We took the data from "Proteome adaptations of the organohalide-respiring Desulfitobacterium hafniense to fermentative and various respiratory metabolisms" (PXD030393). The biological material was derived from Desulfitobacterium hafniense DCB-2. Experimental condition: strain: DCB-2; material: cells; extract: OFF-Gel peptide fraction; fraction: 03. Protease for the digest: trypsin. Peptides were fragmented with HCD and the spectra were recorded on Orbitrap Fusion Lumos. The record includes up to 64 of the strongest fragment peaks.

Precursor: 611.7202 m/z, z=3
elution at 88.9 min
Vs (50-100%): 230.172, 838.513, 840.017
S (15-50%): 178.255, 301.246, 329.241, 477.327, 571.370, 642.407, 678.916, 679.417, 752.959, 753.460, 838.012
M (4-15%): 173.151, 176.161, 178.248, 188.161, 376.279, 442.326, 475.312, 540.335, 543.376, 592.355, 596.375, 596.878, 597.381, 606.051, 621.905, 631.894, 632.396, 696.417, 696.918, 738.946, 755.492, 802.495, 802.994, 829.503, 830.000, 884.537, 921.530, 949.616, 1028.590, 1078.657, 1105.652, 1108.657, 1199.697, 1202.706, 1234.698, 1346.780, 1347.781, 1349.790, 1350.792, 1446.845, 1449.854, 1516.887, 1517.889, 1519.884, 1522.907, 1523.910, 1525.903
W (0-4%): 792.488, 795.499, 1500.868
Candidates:
1. (+229.16)-VLEAIEK(+229.16)DTK(+229.16) 99%
Modifications: a TMT 6/10/11-plex tag on the N-terminus, a TMT 6/10/11-plex tag on K7 and a TMT 6/10/11-plex tag on K10; Chemical formula: C74[13C]12H148N15[15N]3O24; Calculated mass: 1832.1228 Da; Mass error: +8.7 ppm; Backbone bonds with an ion: 9 of 9; Taxon: Desulfitobacterium hafniense; Observed mass: 1832.139 Da
Assigned peaks: y1 at 376.279, y2 at 477.327, y3 at 592.355, y4 at 949.616, y4 2+ at 475.312, y5 at 1078.657, y6 2+ at 596.375, y7 2+ at 631.894, y8 2+ at 696.417, y9 2+ at 752.959, b1 at 329.241, b2 at 442.326, b3 at 571.370, b4 at 642.407, b5 at 755.492, b6 at 884.537, b8 2+ at 678.916, a1 at 301.246, a3 at 543.376, whole tag at 230.172, y6 2+ isotope at 596.878, y6 2+ 2nd isotope at 597.381, y7 2+ isotope at 632.396, b8 2+ isotope at 679.417